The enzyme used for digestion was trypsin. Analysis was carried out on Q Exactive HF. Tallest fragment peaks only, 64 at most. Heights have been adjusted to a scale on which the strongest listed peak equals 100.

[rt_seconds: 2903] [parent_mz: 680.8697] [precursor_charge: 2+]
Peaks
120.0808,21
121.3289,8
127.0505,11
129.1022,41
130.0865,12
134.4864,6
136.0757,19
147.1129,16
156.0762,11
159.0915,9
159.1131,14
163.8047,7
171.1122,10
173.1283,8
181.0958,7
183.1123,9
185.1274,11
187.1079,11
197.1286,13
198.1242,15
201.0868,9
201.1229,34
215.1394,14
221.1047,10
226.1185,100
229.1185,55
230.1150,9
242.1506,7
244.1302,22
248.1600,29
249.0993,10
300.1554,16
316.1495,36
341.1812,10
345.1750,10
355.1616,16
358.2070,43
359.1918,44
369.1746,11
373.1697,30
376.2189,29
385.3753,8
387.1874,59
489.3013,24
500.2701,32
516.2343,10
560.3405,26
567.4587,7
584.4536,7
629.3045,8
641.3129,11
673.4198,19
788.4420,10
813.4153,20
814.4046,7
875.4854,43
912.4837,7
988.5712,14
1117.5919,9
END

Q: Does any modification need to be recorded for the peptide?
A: No.

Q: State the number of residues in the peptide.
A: Residues: 13.

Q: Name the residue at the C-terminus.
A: The residue is lysine (K).

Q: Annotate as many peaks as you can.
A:
m/z 226.1185: b3-H2O+
m/z 387.1874: internal SDLA
m/z 229.1185: internal VE
m/z 359.1918: y3-NH3+
m/z 875.4854: y8+
m/z 358.2070: y3-H2O+
m/z 129.1022: y1-H2O+
m/z 316.1495: internal SVE
m/z 201.1229: internal IS
m/z 373.1697: b4+
m/z 248.1600: y2+
m/z 376.2189: y3+
m/z 560.3405: y5+
m/z 489.3013: y4+
m/z 244.1302: b3+
m/z 673.4198: y6+
m/z 355.1616: b4-H2O+
m/z 300.1554: internal DLA
m/z 147.1129: y1+
m/z 988.5712: y9+
m/z 159.1131: internal SV-CO
m/z 130.0865: y1-NH3+
m/z 127.0505: b2-H2O+
m/z 185.1274: internal LA
m/z 187.1079: internal SV
m/z 788.4420: y7+
m/z 345.1750: a4+
m/z 1117.5919: y10+
m/z 230.1150: internal QT
m/z 183.1123: internal IS-H2O
m/z 173.1283: internal IS-CO
m/z 242.1506: internal IQ

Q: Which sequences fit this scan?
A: GSVEISDLAIQTK
Confidence: secure, 99%

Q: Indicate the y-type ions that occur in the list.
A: y1, y2, y3, y4, y5, y6, y7, y8, y9 and y10.

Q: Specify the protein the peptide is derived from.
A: Rhamnogalacturonase A/B/Epimerase-like pectate lyase domain-containing protein (CNMCM8927_007857, A0AAN5YN54, Aspergillus lentulus), residues 680 to 692; it is shared, with other genes numbering 2.

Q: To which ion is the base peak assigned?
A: m/z 226.1185: b3-H2O+, the first 3 residues (GSV), charge 1+ after loss of water.

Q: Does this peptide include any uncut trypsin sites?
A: There are none.